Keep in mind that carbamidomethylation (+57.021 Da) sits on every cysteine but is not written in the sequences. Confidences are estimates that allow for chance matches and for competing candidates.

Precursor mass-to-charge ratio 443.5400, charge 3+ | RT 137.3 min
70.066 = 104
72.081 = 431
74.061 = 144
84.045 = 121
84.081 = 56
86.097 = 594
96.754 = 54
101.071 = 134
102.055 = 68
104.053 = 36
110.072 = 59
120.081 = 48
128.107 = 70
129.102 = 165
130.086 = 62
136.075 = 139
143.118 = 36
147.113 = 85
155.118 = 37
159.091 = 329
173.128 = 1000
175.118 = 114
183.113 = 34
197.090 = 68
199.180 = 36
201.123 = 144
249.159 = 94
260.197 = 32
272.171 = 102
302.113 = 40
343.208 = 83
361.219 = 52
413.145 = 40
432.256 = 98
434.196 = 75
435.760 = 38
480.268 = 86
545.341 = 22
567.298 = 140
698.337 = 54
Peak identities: y1+ +R (175.118), y2+ +P (272.171), y3+ +A (343.208), y4+ +H (480.268), y5+ +S (567.298), y6+ +M (698.337), b2+ +TV (201.123), y7-NH3++ (434.196), b2-H2O+ (183.113), a1+ (74.061), a2+ (173.128), int. DW (302.113), imm. P (70.066), imm. V (72.081), imm. E-H2O (84.045), imm. E (102.055), imm. M (104.053), imm. H (110.072), imm. W (159.091)
Leading candidate: TVEDWMSHAPR (99%)
Precursor mass error: +0.2 ppm; Explained intensity: 62%; Residues the ladder does not order: T1-V2, E3-W5

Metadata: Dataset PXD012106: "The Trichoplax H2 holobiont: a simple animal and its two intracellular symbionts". Species sampled: Trichoplax sp. H2. Sample details: material: whole animals. The digest was prepared with trypsin. Acquired on Q Exactive with HCD.